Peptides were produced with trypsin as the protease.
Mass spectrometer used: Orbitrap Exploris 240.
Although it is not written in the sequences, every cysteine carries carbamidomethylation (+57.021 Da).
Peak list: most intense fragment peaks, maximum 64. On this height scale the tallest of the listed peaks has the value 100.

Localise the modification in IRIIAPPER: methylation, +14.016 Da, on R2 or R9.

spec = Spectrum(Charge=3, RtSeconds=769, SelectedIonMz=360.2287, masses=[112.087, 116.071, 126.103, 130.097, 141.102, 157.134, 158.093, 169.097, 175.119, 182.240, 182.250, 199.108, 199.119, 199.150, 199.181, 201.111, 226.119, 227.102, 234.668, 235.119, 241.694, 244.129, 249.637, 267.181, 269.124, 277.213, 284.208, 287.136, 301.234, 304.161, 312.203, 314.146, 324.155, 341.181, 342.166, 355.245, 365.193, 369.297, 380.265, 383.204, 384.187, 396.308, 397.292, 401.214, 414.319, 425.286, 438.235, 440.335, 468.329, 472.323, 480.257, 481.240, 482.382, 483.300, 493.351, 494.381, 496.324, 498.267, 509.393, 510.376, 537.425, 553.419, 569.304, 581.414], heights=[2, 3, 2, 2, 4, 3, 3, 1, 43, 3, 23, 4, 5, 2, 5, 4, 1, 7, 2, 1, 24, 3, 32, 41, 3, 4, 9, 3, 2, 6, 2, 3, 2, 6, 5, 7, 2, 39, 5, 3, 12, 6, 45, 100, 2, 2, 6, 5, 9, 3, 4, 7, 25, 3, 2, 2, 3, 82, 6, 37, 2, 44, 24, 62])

The evidence from y3 at 401.214, y4 at 498.267 and b5 at 581.414 fits R2 and not R9. The modification is located at R2, i.e. IR[Methyl]IIAPPER.

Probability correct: 90%
Ions assigned:
imm R-17: 112.087
internal AP-28: 141.102
y1-17: 158.093
internal AP: 169.097
y1: 175.119
internal PE-28: 199.108
b3^2+: 199.150
y3^2+: 201.111
internal PE: 227.102
y4^2+: 249.637
b2-17: 267.181
b2: 284.208
y2-17: 287.136
y2: 304.161
internal PPE: 324.155
a3: 369.297
b3-17: 380.265
y3-18: 383.204
y3-17: 384.187
b3: 397.292
y3: 401.214
internal R[Methyl]IIA: 468.329
y4-18: 480.257
y4-17: 481.240
a4: 482.382
y8^2+: 483.300
b4-17: 493.351
y4: 498.267
b4: 510.376
a5: 553.419
y5: 569.304
b5: 581.414